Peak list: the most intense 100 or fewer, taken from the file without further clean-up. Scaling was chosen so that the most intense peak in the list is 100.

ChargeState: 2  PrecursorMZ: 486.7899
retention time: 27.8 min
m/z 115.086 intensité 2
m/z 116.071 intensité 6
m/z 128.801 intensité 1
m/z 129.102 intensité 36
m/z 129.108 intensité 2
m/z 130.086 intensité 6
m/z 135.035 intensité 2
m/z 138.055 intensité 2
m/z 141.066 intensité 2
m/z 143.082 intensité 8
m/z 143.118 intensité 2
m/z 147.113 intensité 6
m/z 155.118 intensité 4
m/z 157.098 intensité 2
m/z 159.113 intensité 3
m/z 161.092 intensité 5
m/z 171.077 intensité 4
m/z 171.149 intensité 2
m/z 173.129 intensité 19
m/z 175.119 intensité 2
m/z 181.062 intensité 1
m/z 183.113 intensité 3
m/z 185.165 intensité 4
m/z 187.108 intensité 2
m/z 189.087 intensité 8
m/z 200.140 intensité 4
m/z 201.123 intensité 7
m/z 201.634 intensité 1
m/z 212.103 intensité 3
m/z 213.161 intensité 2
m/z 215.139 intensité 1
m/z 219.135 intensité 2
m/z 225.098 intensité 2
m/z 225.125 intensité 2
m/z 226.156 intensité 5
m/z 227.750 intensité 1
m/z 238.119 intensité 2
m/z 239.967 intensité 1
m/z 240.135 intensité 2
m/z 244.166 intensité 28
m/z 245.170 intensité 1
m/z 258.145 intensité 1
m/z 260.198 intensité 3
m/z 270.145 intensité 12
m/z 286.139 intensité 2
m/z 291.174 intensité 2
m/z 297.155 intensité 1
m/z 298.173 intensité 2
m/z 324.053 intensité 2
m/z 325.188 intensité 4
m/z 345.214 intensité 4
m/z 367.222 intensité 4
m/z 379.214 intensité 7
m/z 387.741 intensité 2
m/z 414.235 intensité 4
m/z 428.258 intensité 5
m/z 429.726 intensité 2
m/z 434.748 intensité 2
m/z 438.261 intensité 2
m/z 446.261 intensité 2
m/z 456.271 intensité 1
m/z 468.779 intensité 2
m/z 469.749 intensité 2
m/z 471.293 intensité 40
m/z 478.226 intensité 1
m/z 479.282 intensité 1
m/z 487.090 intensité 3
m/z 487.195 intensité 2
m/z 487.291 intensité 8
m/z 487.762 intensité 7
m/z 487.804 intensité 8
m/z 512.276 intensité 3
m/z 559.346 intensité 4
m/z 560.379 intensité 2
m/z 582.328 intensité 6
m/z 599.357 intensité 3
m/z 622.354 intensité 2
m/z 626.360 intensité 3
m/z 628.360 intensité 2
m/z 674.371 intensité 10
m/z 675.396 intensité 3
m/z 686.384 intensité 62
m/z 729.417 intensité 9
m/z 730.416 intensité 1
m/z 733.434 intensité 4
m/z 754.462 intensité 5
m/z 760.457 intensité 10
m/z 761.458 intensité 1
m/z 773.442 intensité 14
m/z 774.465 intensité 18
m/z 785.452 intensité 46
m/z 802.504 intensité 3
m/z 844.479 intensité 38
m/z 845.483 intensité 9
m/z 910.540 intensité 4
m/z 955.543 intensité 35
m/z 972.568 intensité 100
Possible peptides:
  KAVDITTPK - 99%
PTMs: none
Stretches of unproven order: none
Assigned peaks: 129.10 (y1-H2O) | 130.09 (y1-NH3) | 147.11 (y1) | 183.11 (b2-NH3) | 200.14 (b2) | 226.16 (y2-H2O) | 244.17 (y2) | 245.17 (y2 13C) | 286.14 (int. AVD) | 345.21 (y3) | 414.24 (b4) | 446.26 (y4) | 559.35 (y5) | 674.37 (y6) | 729.42 (b7) | 730.42 (b7 13C) | 773.44 (y7) | 844.48 (y8) | 845.48 (y8 13C) | 972.57 (precursor)

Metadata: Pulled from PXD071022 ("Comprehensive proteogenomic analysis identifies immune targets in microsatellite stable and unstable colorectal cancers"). Sample organism: Homo sapiens. Sample conditions: material: primary tumor tissue (colon); clinical group: gastrointestinal stromal tumor; extract: HLA class I peptides (W6/32 immunoprecipitation). Undigested sample; no protease applied. Source instrument: Orbitrap Ascend.